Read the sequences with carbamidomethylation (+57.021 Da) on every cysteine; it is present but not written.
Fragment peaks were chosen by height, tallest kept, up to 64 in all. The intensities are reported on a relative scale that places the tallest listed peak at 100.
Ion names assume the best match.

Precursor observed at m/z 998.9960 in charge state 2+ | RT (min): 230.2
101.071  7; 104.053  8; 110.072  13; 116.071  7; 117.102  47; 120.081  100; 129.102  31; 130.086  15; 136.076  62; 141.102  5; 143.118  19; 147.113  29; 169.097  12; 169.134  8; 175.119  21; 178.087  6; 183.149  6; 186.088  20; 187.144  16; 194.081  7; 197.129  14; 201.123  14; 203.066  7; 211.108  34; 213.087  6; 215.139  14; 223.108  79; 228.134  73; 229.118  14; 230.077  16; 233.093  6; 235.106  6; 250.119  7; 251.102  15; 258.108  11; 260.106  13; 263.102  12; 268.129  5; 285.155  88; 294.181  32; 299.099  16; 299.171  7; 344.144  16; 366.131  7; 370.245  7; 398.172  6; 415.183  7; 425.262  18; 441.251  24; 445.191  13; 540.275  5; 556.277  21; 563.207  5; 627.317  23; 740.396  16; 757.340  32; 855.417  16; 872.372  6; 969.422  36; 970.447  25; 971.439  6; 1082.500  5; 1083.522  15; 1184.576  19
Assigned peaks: 120.081 imm(F), 285.155 b3, 228.134 b2, 211.108 b2-NH3, 294.181 y2, 129.102 y1-H2O, 147.113 y1, 970.447 y8, 441.251 y3, 627.317 b6, 556.277 y4, 186.088 internal QG, 1184.576 y10, 187.144 internal TL-CO, 855.417 y7, 230.077 internal ND, 344.144 internal LDD, 740.396 y6, 1083.522 y9, 130.086 y1-NH3, 229.118 internal LD, 201.123 internal VT, 197.129 internal TL-H2O, 215.139 internal TL, 445.191 internal TLDD, 263.102 internal DF, 101.071 imm(Q), 299.171 internal QGL, 415.183 internal DDLA, 203.066 internal DS, 235.106 internal DF-CO, 268.129 b3-NH3
Top candidate: VQGLNDSVTLDDLADFFK
Estimated confidence: 99%
Lower-ranked matches: -
PTMs: none | Molecular formula: C89H137N21O31 | Monoisotopic mass: 1995.9789 Da | Error: -0.7 ppm | Bond coverage: 12 of 17 | Protein's organism: Homo sapiens

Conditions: Species: Homo sapiens. Experimental condition: strain: HUVEC (primary human umbilical vein endothelial cells); material: endothelial cells; treatment: interleukin 1-beta; extract: nuclear protein fraction; method: label-free DDA, Q Exactive. The method of fragmentation was HCD.